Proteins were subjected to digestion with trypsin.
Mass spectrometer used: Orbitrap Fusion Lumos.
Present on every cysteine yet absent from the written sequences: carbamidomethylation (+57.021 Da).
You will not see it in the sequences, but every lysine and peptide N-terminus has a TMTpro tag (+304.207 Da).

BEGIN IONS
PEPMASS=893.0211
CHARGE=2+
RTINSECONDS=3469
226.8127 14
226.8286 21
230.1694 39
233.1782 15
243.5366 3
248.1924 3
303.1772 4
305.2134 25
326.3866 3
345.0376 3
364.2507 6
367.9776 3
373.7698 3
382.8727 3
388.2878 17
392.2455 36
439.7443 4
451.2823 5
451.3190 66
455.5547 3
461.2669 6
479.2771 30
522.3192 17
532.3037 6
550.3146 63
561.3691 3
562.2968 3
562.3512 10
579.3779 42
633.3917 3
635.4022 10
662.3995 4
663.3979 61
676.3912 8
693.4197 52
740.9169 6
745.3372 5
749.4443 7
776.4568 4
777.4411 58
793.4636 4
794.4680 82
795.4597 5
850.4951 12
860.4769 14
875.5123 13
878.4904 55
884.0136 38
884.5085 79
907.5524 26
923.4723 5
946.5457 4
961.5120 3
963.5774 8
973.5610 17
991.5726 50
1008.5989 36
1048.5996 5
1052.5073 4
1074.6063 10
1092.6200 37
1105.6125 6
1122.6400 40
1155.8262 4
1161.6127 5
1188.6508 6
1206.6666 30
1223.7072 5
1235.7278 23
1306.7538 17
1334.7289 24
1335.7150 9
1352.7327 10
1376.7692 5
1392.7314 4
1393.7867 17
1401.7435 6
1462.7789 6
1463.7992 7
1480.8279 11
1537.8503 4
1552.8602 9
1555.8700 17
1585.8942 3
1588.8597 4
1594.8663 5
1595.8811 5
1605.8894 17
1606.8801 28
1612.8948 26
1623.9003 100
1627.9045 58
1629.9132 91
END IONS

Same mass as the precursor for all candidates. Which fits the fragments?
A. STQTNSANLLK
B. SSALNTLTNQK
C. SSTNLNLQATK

B

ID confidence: high
Assigned peaks: intact tag (305.2134), a1 (364.2507), b1 (392.2455), a2 (451.2823), y1 (451.3190), b2-H2O (461.2669), b2 (479.2771), a3 (522.3192), b3-H2O (532.3037), b3 (550.3146), y2-H2O (561.3691), y2-NH3 (562.3512), y2 (579.3779), a4 (635.4022), b4 (663.3979), y3-NH3 (676.3912), y3 (693.4197), a5 (749.4443), y4-H2O (776.4568), b5 (777.4411), y4 (794.4680), a6 (850.4951), b6-H2O (860.4769), b6 (878.4904), precursor-H2O++ (884.0136), precursor-NH3++ (884.5085), y5 (907.5524), a7 (963.5774), b7-H2O (973.5610), b7 (991.5726), y6 (1008.5989), b8-H2O (1074.6063), b8 (1092.6200), y7-NH3 (1105.6125), y7 (1122.6400), b9-H2O (1188.6508), b9 (1206.6666), y8 (1235.7278), y9 (1306.7538), b10 (1334.7289), y10-NH3 (1376.7692), y10 (1393.7867)